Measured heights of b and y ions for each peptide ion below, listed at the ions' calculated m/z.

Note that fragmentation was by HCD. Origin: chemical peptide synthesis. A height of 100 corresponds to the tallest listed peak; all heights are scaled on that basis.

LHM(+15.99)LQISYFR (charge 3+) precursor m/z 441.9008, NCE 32
{175.119, 17} [y1]
{199.596, 1} [b3²⁺]
{243.129, 1} [y3²⁺]
{251.150, 23} [b2]
{256.138, 2} [b4²⁺]
{286.645, 1} [y4²⁺]
{320.168, 7} [b5²⁺]
{322.187, 21} [y2]
{398.186, 34} [b3]
{420.226, 1} [b7²⁺]
{485.251, 34} [y3]
{511.270, 23} [b4]
{572.283, 100} [y4]
{639.328, 25} [b5]
{685.367, 34} [y5]
{752.412, 2} [b6]

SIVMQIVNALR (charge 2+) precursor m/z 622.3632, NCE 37
{175.119, 32} [y1]
{201.123, 100} [b2]
{288.203, 6} [y2]
{300.192, 24} [b3]
{473.283, 19} [y4]
{572.352, 40} [y5]
{685.436, 47} [y6]
{813.494, 59} [y7]
{944.535, 69} [y8]
{1043.603, 37} [y9]

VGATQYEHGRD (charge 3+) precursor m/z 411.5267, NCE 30
{134.045, 10} [y1]
{157.097, 31} [b2]
{347.167, 30} [y3]
{484.226, 48} [y4]
{503.223, 35} [y8²⁺]
{538.741, 18} [y9²⁺]
{567.252, 100} [y10²⁺]
{613.269, 50} [y5]
{776.332, 81} [y6]
{904.391, 27} [y7]

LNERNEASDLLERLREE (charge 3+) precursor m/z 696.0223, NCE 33
{148.060, 23} [y1]
{228.134, 7} [b2]
{351.698, 16} [y5²⁺]
{357.177, 3} [b3]
{433.204, 5} [y3]
{513.278, 5} [b4]
{515.233, 9} [b9²⁺]
{529.304, 100} [y8²⁺]
{546.288, 10} [y4]
{571.775, 3} [b10²⁺]
{586.817, 3} [y9²⁺]
{665.852, 17} [y11²⁺]
{730.373, 6} [y12²⁺]
{756.363, 12} [b6]
{787.394, 12} [y13²⁺]
{827.401, 4} [b7]
{1029.460, 49} [b9]
{1142.544, 5} [b10]

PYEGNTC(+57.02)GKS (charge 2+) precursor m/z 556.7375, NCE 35
{261.123, 77} [b2]
{390.166, 30} [b3]
{451.197, 48} [y4]
{552.245, 21} [y5]
{723.309, 75} [y7]
{852.352, 100} [y8]
{1015.415, 72} [y9]